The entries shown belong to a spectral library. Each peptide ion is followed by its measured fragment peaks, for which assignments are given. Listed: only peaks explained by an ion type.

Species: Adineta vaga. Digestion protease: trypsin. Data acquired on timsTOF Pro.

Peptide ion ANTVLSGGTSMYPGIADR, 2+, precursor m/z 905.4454
```
269.125 (102) b3-H2O
287.135 (213) b3
358.210 (43) a4
361.182 (133) y3
368.196 (228) b4-H2O
386.203 (291) b4
428.250 (89) int(NTVL)
481.282 (90) b5-H2O
482.263 (45) b5-NH3
496.239 (39) y9-H2O^2+
499.289 (405) b5
531.291 (72) y5
568.310 (116) b6-H2O
586.321 (140) b6
625.340 (52) b7-H2O
626.322 (42) b7-NH3
628.343 (999) y6
643.337 (86) b7
700.360 (44) b8
712.850 (74) y14^2+
791.405 (424) y7
801.407 (133) b9
870.431 (65) b10-H2O
888.435 (134) b10
896.442 (68) parent-H2O^2+
896.947 (203) parent-NH3^2+
922.447 (118) y8
1001.472 (83) b11-H2O
1009.474 (169) y9
1110.526 (83) y10
1164.542 (45) b12-H2O
1165.528 (71) b12-NH3
1167.546 (125) y11
1182.549 (87) b12
1224.566 (266) y12
1311.598 (400) y13
1424.690 (117) y14
```
Estimated probability: 0.99

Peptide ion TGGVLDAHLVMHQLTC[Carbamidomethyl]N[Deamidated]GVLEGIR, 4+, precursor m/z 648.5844
```
216.097 (276) b3
270.181 (176) int(GVL)
345.224 (398) y3
474.269 (507) y4
509.754 (153) y9^2+
587.350 (999) y5
616.824 (134) y11^2+
680.345 (168) b13^2+
683.683 (134) y18^3+
722.032 (126) y19^3+
736.892 (256) b14^2+
743.440 (578) y7
749.382 (188) y13^2+
749.879 (211) y13^2+ isotope
787.414 (174) b15^2+
830.759 (256) y23^3+
858.468 (405) y8
864.429 (175) y15^2+
911.962 (130) y16-H2O^2+
953.456 (130) b18^2+
989.501 (127) y17^2+
1018.501 (378) y9
1119.533 (191) y10
1232.629 (142) y11
```
Estimated probability: 0.99

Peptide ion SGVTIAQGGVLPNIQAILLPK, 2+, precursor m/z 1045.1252
```
244.168 (155) y2
345.184 (102) b4
357.248 (143) y3
440.253 (563) b5-H2O
458.263 (356) b5
470.337 (205) y4
501.304 (127) a6
511.292 (289) b6-H2O
529.301 (316) b6
583.413 (115) y5
637.369 (212) int(PNIQAI)
639.345 (306) b7-H2O
657.365 (352) b7
696.373 (97) b8-H2O
697.359 (357) b8-NH3
714.378 (315) b8
771.402 (216) b9
780.979 (174) y15^2+
782.516 (114) y7
852.453 (187) b10-H2O
853.454 (324) b10-NH3
870.470 (471) b10
983.551 (774) b11
1106.690 (999) y10
1219.788 (384) y11
1375.873 (101) y13
1432.877 (182) y14
```
Estimated probability: 0.99